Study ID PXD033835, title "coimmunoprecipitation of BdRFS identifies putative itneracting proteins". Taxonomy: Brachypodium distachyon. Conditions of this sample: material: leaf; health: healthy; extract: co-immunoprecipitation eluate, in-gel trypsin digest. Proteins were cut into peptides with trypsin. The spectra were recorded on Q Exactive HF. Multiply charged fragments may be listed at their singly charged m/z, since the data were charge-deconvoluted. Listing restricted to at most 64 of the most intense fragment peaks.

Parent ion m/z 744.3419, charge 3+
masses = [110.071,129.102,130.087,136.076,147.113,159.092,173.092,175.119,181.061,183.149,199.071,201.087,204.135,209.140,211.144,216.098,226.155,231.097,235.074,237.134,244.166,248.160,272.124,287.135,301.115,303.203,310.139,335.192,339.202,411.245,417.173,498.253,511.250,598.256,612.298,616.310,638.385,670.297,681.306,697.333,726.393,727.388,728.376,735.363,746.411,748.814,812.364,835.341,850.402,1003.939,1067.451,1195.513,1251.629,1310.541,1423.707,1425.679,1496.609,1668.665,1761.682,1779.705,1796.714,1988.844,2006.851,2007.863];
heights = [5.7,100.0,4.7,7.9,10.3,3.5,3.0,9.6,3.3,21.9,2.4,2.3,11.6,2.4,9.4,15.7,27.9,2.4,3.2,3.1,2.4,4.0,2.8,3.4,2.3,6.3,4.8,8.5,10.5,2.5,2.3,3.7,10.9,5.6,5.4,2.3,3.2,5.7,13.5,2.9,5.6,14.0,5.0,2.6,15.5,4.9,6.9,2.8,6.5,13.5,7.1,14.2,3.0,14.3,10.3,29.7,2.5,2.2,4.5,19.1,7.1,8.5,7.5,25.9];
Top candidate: PKPIQGDWNGAGC[Carbamidomethyl]HTNYSTK (0.90)
PTMs: carbamidomethylation on C13 | Error: -8.4 ppm | Explained intensity: 43% | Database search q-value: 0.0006 | Protein: Glutamine synthetase (LOC100842712, I1J2T4) | Protein positions: 294-313 | Observed mass: 2230.004 Da | Peptide ends: one end was not made by the enzyme
Identified fragments:
ion	m/z
immonium H	110.071
y1-H2O	129.102
y1-NH3	130.087
immonium Y	136.076
y1	147.113
y3-H2O^2	159.092
b2	226.155
y2	248.160
QGD internal	301.115
y3	335.192
PIQ internal	339.202
y4	498.253
PIQGD internal	511.250
y11^2	598.256
y5	612.298
PIQGDW internal	697.333
y7	850.402
y9	1067.451
y11	1195.513
y18-NH3	1988.844